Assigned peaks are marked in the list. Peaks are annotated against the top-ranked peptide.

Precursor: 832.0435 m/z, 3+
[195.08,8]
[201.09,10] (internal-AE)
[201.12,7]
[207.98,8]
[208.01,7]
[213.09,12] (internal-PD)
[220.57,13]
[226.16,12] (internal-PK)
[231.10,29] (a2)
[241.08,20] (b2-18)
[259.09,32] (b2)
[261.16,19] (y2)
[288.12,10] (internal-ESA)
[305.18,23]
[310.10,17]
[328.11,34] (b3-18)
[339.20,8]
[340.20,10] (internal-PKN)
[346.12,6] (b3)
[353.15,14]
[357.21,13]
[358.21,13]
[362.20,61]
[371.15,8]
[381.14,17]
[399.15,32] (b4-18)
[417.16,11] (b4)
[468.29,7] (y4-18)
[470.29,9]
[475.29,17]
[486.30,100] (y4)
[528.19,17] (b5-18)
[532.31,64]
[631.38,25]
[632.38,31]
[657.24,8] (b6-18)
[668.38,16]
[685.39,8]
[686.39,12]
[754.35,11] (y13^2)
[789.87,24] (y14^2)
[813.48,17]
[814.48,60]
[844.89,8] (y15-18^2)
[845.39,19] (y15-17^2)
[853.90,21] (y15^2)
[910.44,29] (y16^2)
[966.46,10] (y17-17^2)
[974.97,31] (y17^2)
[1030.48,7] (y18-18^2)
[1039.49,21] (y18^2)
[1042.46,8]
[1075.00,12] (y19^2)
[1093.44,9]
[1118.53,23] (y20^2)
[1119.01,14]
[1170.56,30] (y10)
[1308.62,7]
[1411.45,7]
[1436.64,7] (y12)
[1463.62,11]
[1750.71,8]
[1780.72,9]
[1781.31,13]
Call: EESAEELQAAEHPDEVEDPKNK [secure]
Monoisotopic mass: 2493.1143 Da; Precursor error: -2.3 ppm; Explained intensity: 53%; Taxon: Homo sapiens; Observed mass: 2493.109 Da; Residues whose order the peaks leave open: E11-H12, P13-D18, P19-K20, N21-K22

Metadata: The specimen is from Homo sapiens. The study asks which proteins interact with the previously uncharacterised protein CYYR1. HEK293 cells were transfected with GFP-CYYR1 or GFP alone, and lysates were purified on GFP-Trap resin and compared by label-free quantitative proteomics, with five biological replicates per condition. Sample details: strain: HEK293; material: cell lysate; extract: GFP-Trap affinity pull-down. Digestion enzyme: trypsin. Fragment spectra were generated by HCD and measured on Q Exactive HF-X.